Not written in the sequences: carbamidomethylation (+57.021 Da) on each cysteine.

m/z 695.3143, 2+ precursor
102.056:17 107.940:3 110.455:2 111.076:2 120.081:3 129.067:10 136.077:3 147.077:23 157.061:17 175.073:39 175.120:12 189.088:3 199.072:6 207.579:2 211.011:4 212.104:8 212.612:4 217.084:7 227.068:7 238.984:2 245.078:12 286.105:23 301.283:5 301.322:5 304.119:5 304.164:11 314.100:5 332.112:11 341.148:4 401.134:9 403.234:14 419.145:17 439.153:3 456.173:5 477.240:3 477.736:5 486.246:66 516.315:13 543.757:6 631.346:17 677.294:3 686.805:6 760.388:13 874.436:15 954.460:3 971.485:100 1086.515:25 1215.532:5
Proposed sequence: SSEDPNEDIVER - very high, 99%
PTMs: none | Precursor mass error: +6.1 ppm | Explained intensity: 90% | Protein: Immunoglobulin J chain (JCHAIN, P01591) | Location: 47-58 | Organism: Homo sapiens | Observed mass: 1388.614 Da | Order not shown by the fragments: none
Peaks accounted for:
E immonium	102.056
a2	147.077
b2-H2O	157.061
b2	175.073
y1	175.120
int. SE-CO	189.088
int. SE-H2O	199.072
int. PN	212.104
int. SE	217.084
int. ED-H2O	227.068
int. ED	245.078
b3-H2O	286.105
b3	304.119
y2	304.164
int. SED-H2O	314.100
int. SED	332.112
int. PNE	341.148
b4-H2O	401.134
y3	403.234
b4	419.145
int. EDPN	456.173
y8-H2O^2	477.240
y8-NH3^2	477.736
y8^2	486.246
y4	516.315
y9^2	543.757
y5	631.346
precursor-NH3^2	686.805
y6	760.388
y7	874.436
y8-NH3	954.460
y8	971.485
y9	1086.515

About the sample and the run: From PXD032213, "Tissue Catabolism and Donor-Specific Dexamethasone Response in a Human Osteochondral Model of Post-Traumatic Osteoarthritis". The sample material stems from Homo sapiens. Sample conditions: material: explant culture medium; clinical group: normal (Collins grade 0-1); treatment: mechanical injury + TNF-alpha/IL-6/sIL-6R; dose: 60% strain impact; 25 ng/mL TNF-alpha + 50 ng/mL IL-6 + 250 ng/mL sIL-6R; time: pooled medium days 3-21; medium: low-glucose phenol red-free DMEM. For digestion, trypsin was used. MS instrument: Q Exactive HF-X | fragmentation: HCD.